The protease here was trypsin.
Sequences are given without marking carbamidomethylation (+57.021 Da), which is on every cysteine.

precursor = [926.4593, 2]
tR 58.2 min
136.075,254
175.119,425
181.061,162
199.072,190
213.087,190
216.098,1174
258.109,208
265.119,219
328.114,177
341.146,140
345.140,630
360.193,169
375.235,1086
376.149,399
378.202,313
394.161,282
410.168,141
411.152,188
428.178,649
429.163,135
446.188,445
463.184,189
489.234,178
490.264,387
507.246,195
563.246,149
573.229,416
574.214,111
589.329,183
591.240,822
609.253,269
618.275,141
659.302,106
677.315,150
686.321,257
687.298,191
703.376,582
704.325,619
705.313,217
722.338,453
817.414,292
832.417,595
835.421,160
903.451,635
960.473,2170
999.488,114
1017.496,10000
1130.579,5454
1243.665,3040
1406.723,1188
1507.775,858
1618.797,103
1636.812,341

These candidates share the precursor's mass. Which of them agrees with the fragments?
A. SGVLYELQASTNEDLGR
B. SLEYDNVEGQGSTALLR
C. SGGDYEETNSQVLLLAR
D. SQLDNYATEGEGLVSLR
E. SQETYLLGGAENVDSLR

(E)
Matched fragment ions of the b and y series: 1 for A, 1 for B, 1 for C, 4 for D and 20 for E.

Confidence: confident
Ions assigned:
175.119  y1
375.235  y3
490.264  y4
589.329  y5
703.376  y6
832.417  y7
903.451  y8
960.473  y9
1017.496  y10
1130.579  y11
1243.665  y12
1406.723  y13
1507.775  y14
1636.812  y15
216.098  b2
345.140  b3
446.188  b4
609.253  b5
722.338  b6
835.421  b7
999.488  y10-H2O
1618.797  y15-H2O
199.072  b2-NH3
328.114  b3-NH3
428.178  b4-H2O
429.163  b4-NH3
591.240  b5-H2O
704.325  b6-H2O
705.313  b6-NH3
817.414  b7-H2O
258.109  int(QE)
265.119  int(TY)
360.193  int(TYL-H2O)
376.149  int(ETY-H2O)
378.202  int(TYL)
394.161  int(ETY)
507.246  int(ETYL)
136.075  imm Y